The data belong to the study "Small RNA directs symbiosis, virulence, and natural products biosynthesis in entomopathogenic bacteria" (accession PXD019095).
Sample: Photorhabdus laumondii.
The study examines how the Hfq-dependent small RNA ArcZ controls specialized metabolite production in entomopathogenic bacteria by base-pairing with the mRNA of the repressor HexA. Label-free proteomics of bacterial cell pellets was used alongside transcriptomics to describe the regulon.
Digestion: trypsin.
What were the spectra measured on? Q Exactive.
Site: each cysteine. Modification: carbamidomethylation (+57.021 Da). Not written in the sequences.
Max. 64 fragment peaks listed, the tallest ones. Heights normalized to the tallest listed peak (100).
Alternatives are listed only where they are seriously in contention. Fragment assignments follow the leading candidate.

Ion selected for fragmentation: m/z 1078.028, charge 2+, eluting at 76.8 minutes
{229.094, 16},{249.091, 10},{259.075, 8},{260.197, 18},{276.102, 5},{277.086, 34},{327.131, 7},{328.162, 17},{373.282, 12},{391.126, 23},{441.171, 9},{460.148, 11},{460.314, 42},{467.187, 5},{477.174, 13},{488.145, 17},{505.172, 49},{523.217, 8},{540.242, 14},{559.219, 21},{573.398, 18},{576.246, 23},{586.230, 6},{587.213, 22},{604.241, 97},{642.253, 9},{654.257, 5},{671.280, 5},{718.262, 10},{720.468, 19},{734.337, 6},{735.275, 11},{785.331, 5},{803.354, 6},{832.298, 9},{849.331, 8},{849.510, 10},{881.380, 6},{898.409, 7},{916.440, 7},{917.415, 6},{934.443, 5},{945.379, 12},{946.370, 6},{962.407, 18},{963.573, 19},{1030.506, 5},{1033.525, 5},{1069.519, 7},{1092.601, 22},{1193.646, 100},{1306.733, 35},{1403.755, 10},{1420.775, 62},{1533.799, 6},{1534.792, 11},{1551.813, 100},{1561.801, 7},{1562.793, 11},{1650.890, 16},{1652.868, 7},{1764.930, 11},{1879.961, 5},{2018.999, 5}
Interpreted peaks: 260.20 is y2; 373.28 is y3; 460.31 is y4; 573.40 is y5; 720.47 is y6; 849.51 is y7; 1092.60 is y9; 1193.65 is y10; 1306.73 is y11; 1420.78 is y12; 1551.81 is y13; 1650.89 is y14; 1764.93 is y15; 277.09 is b2; 391.13 is b3; 505.17 is b4; 604.24 is b5; 735.28 is b6; 849.33 is b7; 962.41 is b8; 1403.76 is y12-NH3; 1533.80 is y13-H2O; 1534.79 is y13-NH3; 259.08 is b2-H2O; 327.13 is b3-CH4SO; 441.17 is b4-CH4SO; 488.15 is b4-NH3; 540.24 is b5-CH4SO; 586.23 is b5-H2O; 587.21 is b5-NH3; 671.28 is b6-CH4SO; 718.26 is b6-NH3; 785.33 is b7-CH4SO; 832.30 is b7-NH3; 898.41 is b8-CH4SO; 945.38 is b8-NH3; 249.09 is a2; 477.17 is a4; 576.25 is a5; 1069.52 is precursor-NH3²⁺; 229.09 is internal NN; 328.16 is internal NNV; 946.37 is b8-NH3 13C
Interpretation: M[Oxidation]ENNVMNITENEFLSLIK
Probability correct: 0.99
Close rivals: n/a
Monoisotopic mass: 2154.0337 Da
Cleavages seen: 14 of 17
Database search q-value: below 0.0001
Taxon: Photorhabdus laumondii
Observed mass: 2154.041 Da
Residues whose order the peaks leave open: M1-E2, E10-N11, I17-K18